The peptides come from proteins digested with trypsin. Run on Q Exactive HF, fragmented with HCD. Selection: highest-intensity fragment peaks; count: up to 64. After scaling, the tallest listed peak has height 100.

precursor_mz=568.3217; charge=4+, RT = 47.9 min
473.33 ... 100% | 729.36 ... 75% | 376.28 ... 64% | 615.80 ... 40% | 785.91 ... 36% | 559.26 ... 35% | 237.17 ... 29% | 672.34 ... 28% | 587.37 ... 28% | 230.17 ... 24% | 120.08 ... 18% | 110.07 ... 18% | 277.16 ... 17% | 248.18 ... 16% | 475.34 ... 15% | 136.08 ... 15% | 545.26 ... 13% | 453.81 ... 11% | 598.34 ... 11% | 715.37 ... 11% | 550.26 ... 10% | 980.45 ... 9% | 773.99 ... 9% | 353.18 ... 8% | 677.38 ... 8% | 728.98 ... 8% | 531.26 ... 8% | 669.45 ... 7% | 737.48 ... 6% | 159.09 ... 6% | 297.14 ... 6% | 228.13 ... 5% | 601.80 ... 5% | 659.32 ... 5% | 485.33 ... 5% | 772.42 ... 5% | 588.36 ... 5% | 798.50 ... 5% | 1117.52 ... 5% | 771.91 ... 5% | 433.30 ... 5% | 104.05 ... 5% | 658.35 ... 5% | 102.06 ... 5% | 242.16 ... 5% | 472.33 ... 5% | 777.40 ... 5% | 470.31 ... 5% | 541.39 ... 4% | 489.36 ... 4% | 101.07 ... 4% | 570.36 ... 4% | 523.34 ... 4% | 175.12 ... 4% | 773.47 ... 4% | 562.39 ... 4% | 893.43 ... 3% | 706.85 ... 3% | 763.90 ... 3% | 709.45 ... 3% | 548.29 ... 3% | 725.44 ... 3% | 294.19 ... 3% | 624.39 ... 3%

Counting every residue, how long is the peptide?
It contains 16 residues.

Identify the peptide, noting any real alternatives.
1. [TMT6plex]-EGDQFSSHLINLLNPK[TMT6plex] [confident]

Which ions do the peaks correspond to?
y2+	473.33
b11++	729.36
y1+	376.28
b9++	615.80
b12++	785.91
b8++	559.26
y2++	237.17
b10++	672.34
y3+	587.37
cleaved tag	230.17
immonium F	120.08
immonium H	110.07
b8-H2O++	550.26
b7+	980.45
b3+	531.26
IN internal	228.13
b4+	659.32
b8+	1117.52
immonium E	102.06
b12-NH3++	777.40
immonium Q	101.07
b6+	893.43
y3++	294.19

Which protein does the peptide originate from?
Phospholipase A-2-activating protein (Plaa, P54319), residues 635 to 650.

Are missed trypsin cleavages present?
Missed sites: 0.

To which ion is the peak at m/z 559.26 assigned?
It is b8++ at m/z 559.26: the first 8 residues (EGDQFSSH), charge 2+.